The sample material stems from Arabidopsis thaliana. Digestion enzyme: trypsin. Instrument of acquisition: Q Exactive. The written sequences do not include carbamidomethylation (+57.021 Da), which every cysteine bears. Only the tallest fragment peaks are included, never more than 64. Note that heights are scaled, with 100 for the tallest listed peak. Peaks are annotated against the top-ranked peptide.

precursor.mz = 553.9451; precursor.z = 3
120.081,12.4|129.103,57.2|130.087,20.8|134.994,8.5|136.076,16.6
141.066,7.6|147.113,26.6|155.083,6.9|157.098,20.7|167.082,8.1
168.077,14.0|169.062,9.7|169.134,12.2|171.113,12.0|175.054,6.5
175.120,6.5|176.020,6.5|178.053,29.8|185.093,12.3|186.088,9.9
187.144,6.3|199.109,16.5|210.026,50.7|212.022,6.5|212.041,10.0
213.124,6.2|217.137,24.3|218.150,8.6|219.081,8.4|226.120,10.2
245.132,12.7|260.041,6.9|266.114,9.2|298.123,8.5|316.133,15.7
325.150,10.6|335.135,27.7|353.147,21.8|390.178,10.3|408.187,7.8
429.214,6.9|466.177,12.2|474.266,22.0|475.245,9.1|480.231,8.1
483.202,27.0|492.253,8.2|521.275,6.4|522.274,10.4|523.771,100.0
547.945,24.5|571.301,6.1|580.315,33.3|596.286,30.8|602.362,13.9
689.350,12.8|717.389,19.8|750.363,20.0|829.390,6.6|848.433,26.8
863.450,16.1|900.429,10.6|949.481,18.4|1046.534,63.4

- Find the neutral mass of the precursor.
  1658.813 Da, where the mass equals 3 times (m/z − 1.00728).

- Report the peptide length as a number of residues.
  It contains 16 residues.

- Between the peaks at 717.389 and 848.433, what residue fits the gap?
  gap=131.044; residue=methionine (M); residue mass=131.040

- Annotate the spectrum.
  523.771: y10++, 1046.534: y10, 129.103: y1-H2O, 580.315: y11++, 596.286: b6-H2O, 483.202: b5-H2O, 848.433: y8, 147.113: y1, 547.945: precursor-H2O+++, 217.137: ML-CO internal, 474.266: y5, 353.147: b4-NH3, 130.087: y1-NH3, 157.098: PS-CO internal, 717.389: y7, 949.481: y9, 199.109: PT internal, 316.133: PSM internal, 168.077: b2-H2O, 602.362: y6, 689.350: y13++, 245.132: ML internal, 185.093: PS internal, 171.113: PT-CO internal, 186.088: b2, 169.062: b2-NH3, 266.114: b3-NH3, 475.245: y9++, 218.150: y2, 298.123: PSM-H2O internal, 219.081: SM internal, 492.253: y14+++, 167.082: PS-H2O internal, 155.083: GP internal, 429.214: DKGQ internal

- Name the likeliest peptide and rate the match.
  QGPSMLPTMDKGQAAK
ID confidence: high
Other candidates: none